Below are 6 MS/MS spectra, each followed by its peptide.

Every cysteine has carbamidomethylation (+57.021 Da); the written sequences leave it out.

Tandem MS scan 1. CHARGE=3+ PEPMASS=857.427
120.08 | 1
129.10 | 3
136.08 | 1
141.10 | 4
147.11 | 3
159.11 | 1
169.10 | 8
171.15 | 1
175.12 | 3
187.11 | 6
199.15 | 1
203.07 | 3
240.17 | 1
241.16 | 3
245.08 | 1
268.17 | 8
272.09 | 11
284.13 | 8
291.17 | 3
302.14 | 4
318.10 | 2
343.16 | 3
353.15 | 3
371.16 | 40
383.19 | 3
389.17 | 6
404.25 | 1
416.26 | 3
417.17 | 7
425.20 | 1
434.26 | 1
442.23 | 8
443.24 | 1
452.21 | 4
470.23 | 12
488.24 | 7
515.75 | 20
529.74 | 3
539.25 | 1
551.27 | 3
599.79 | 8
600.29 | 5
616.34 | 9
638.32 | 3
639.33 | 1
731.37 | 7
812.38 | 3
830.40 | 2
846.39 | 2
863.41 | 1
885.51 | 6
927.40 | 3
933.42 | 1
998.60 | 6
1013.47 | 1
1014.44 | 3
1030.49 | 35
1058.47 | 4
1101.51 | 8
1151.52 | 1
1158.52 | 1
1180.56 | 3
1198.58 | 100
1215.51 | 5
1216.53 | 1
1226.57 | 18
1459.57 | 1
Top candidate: KKEELGTVILDEGGSSDSSSM[Oxidation]IGSK
Match confidence: fairly confident, 90%
Intensity explained: 10%; Neutral mass: 2569.259 Da; Residues the ladder does not order: E3-V8, D11-E12, G13-S15, S20-M21, G23-S24
Explained peaks: b2^2+ 129.10; y1 147.11; b2-17 240.17; y3 291.17; y4 404.25; b8-18^2+ 434.26; y6 638.32; y8 812.38; y9-64 863.41; b8 885.51; y9 927.40; b9 998.60; y10 1014.44; y13-64 1151.52; y13 1215.51; y15 1459.57

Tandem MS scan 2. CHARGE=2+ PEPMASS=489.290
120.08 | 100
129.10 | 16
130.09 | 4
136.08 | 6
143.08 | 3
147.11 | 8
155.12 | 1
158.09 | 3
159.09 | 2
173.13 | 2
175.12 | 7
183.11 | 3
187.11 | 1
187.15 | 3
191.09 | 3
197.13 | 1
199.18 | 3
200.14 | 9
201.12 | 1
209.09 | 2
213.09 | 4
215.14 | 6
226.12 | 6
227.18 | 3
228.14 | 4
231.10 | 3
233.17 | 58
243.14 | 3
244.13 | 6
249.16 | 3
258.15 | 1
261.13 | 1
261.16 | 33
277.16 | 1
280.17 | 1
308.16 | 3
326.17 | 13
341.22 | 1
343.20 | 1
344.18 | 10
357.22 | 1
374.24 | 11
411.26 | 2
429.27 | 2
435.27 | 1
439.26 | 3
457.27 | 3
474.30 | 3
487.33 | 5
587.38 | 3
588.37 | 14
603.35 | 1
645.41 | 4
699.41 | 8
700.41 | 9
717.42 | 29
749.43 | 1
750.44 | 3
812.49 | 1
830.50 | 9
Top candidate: FLETLLNK
Match confidence: confident, 99%
Intensity explained: 81%; Neutral mass: 976.565 Da; Residues the ladder does not order: none
Explained peaks: F immonium 120.08; y1-18 129.10; y1-17 130.09; y1 147.11; int TL-28 187.15; int TL-18 197.13; int LL-28 199.18; int LN-28 200.14; int ET-18 213.09; int TL 215.14; int LL 227.18; int LN 228.14; int ET 231.10; a2 233.17; y2-17 244.13; b2 261.16; int LET-18 326.17; int LLN 341.22; int LET 344.18; y3-17 357.22; y3 374.24; int LETL 457.27; y4 487.33; y5 588.37; b6-18 699.41; b6 717.42; y7-18 812.49; y7 830.50

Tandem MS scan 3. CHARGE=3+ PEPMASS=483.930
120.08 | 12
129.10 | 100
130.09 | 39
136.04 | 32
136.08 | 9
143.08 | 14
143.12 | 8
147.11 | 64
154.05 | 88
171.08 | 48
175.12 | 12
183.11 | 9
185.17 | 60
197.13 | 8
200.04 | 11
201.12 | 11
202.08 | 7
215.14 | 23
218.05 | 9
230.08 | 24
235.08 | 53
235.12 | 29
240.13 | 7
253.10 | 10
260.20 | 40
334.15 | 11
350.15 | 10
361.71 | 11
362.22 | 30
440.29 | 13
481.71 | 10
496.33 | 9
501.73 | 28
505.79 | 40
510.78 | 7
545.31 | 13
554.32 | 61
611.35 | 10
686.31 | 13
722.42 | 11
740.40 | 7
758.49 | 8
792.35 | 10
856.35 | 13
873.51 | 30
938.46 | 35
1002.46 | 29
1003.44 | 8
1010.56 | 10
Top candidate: NDIPHDLKQEIK
Match confidence: confident, 99%
Intensity explained: 38%; Neutral mass: 1448.768 Da; Residues the ladder does not order: N1-D2, D6-E10
Explained peaks: y1-18 129.10; y1-17 130.09; y1 147.11; a2 202.08; b2 230.08; y2 260.20; int PHD 350.15; y8^2+ 505.79; y9-18^2+ 545.31; y9^2+ 554.32; y7 873.51; y8 1010.56

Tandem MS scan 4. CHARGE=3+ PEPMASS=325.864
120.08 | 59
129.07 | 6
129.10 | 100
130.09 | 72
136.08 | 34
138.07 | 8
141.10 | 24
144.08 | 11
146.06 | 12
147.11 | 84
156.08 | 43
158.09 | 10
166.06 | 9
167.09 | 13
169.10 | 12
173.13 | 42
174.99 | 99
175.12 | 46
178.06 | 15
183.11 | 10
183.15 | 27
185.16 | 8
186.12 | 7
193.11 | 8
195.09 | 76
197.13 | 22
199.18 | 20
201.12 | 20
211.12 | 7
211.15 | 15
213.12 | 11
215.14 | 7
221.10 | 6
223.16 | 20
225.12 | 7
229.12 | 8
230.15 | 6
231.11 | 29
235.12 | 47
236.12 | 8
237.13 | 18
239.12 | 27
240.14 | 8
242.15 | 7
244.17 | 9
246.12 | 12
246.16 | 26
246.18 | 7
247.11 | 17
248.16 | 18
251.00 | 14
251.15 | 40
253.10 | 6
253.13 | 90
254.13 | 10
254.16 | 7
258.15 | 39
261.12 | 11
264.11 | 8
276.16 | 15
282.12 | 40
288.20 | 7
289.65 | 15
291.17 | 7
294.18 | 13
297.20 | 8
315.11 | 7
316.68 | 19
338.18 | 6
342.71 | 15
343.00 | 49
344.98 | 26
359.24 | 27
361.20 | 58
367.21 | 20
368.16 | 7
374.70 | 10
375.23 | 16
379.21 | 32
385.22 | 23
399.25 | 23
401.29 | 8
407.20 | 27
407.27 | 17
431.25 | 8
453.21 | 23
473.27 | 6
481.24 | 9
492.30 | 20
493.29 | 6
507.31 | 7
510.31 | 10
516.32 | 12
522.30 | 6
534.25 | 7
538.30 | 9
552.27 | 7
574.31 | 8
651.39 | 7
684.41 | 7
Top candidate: HLQLVHTK
Match confidence: confident, 99%
Intensity explained: 24%; Neutral mass: 974.570 Da; Residues the ladder does not order: H1-L2
Explained peaks: y1-18 129.10; y1-17 130.09; y1 147.11; y3^2+ 193.11; a2 223.16; y2-18 230.15; y2 248.16; b2 251.15; b3-18 361.20; y3-18 367.21; b3 379.21; y3 385.22; b4 492.30

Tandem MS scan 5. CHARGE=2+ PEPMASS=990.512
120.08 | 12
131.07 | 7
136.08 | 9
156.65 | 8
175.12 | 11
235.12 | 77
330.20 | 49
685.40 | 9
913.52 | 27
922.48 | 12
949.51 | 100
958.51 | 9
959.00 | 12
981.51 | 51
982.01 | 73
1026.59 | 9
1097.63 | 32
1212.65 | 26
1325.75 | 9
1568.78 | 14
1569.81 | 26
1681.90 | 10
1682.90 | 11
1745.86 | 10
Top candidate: HPLM[Oxidation]CLDAIEVGIVSGPR
Match confidence: fairly confident, 90%
Intensity explained: 68%; Neutral mass: 1979.009 Da; Residues the ladder does not order: H1-P2, L3-C5, E10-V11, G12-P17
Explained peaks: y1 175.12; b2 235.12; b3-18 330.20; y7 685.40; y9 913.52; prec-64^2+ 958.51; prec-64^2+ 13C 959.00; prec-18^2+ 981.51; prec-17^2+ 982.01; y10 1026.59; y11 1097.63; y12 1212.65; y13 1325.75; y16-64 1681.90; y16-64 13C 1682.90

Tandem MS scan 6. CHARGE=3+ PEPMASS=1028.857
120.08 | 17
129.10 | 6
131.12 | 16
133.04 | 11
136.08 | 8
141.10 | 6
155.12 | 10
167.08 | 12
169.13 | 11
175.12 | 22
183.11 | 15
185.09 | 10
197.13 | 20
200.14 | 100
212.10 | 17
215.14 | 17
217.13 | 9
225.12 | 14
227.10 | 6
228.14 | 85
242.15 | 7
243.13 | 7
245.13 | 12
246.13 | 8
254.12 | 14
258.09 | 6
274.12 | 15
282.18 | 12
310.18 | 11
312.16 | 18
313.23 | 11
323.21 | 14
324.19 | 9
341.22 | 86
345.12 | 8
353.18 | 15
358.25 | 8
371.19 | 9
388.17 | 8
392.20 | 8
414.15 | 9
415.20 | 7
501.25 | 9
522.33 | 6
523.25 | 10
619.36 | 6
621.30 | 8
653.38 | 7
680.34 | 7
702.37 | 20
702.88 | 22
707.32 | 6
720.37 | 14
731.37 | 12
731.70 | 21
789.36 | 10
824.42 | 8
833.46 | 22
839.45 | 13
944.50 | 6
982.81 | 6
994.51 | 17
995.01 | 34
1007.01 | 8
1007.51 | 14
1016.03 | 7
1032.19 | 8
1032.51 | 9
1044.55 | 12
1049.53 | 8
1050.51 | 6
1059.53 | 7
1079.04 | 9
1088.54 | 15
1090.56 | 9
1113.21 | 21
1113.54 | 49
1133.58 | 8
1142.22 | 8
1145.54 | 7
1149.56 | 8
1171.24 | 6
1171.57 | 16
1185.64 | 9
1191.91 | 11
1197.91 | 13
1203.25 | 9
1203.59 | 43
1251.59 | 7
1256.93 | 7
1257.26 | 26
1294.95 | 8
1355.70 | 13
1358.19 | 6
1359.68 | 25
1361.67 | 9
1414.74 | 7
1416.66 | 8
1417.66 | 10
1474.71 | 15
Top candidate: ELQPSLEGHVLPNPVDPESYMVMLVYK
Match confidence: fairly confident, 90%
Intensity explained: 12%; Neutral mass: 3083.549 Da; Residues the ladder does not order: E1-L2, P4-V10, L11-N13, P14-V15, P17-E18, S19-M23, L24-V25, Y26-K27
Explained peaks: y1-18 129.10; Y immonium 136.08; a2 215.14; b2-18 225.12; b2 243.13; y2 310.18; b3-18 353.18; b3 371.19; y4 522.33; y11^2+ 680.34; b10 1090.56; y9 1133.58; b11-18 1185.64; y11 1359.68; b13 1414.74; y12 1474.71

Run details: Sample source (organism): Arabidopsis thaliana. Soluble proteins from ground 6 DAS seedlings in HEPES buffer, short SDS-PAGE, in-gel trypsin digestion; nanoLC on a 40 cm C18 column, 60 min gradient, Q Exactive HF DDA (top 30). Proteins were cut into peptides with trypsin.